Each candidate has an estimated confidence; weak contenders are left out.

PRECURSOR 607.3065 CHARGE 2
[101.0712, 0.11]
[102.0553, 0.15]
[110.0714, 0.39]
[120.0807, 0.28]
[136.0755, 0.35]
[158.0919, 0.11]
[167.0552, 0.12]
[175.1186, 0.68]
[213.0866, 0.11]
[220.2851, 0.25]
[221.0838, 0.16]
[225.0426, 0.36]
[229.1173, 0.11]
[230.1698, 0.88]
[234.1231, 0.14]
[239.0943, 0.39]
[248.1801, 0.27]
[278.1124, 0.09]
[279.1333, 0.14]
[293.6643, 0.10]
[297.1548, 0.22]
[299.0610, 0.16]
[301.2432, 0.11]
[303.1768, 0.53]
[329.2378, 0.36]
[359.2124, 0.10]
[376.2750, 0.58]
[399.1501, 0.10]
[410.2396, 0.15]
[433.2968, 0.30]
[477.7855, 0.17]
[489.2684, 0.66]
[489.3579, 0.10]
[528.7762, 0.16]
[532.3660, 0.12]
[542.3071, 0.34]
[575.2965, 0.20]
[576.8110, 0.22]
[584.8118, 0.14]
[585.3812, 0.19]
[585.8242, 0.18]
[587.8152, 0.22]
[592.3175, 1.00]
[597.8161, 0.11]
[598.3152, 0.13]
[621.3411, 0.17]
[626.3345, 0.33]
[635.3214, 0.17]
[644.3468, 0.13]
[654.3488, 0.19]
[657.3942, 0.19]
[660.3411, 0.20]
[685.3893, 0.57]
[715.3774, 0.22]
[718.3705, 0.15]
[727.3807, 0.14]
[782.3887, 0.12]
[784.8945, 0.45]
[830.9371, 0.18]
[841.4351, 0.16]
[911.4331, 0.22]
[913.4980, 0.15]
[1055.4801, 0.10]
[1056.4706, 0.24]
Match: [+229.1629]-FEQ[+0.9840]FEQR [0.55]
Precursor neutral mass: 1212.598 Da
Labelled peaks: 175.1186 [y(1)], 303.1768 [y(2)], 635.3214 [b(3)], 782.3887 [b(4)], 911.4331 [b(5)], 158.0919 [y(1)-NH3], 101.0712 [Q immonium], 102.0553 [E immonium], 120.0807 [F immonium], 230.1698 [cleaved tag]

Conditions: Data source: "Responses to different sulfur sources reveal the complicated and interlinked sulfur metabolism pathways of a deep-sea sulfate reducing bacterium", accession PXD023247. Species of origin: Oceanidesulfovibrio marinus. Sample conditions: run type: fraction series; strain: CS1; material: cells. Peptides were produced with trypsin as the protease. For these measurements the instrument was Q Exactive Plus and fragmentation was done by HCD.